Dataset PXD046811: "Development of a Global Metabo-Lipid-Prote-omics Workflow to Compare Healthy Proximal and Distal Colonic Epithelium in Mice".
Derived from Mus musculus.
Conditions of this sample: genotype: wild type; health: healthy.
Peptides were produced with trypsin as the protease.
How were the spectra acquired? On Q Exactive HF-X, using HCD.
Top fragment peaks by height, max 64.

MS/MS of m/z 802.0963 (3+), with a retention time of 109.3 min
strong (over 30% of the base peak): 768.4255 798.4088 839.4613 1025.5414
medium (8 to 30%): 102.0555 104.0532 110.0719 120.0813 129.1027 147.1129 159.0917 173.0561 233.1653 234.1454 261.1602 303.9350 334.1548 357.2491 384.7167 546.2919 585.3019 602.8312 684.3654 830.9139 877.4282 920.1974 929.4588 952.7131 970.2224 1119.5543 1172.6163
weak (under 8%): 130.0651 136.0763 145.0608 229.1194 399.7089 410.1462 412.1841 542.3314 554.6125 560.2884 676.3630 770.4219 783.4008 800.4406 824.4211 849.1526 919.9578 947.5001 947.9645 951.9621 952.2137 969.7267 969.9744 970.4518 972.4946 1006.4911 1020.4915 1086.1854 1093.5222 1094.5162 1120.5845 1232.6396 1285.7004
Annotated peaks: 147.1129 [y1], 357.2491 [y3], 542.3314 [y5], 768.4255 [y7], 384.7167 [y7 2+], 839.4613 [y8], 1025.5414 [y9], 1172.6163 [y10], 1285.7004 [y11], 173.0561 [b1], 972.4946 [b8], 1119.5543 [b9], 560.2884 [b9 2+], 1232.6396 [b10], 783.4008 [b12 2+], 129.1027 [y1-H2O], 1120.5845 [b19-H2O 2+], 145.0608 [a1], 229.1194 [internal-DL], 233.1653 [internal-FI-CO], 261.1602 [internal-FI], 334.1548 [internal-FW], 412.1841 [internal-APEN], 102.0555 [imm. E], 120.0813 [imm. F], 159.0917 [imm. W]
Shortlist:
  (carb)-ESKKEDLVFIFWAPENAPLK - moderate
Observed mass: 2403.267 Da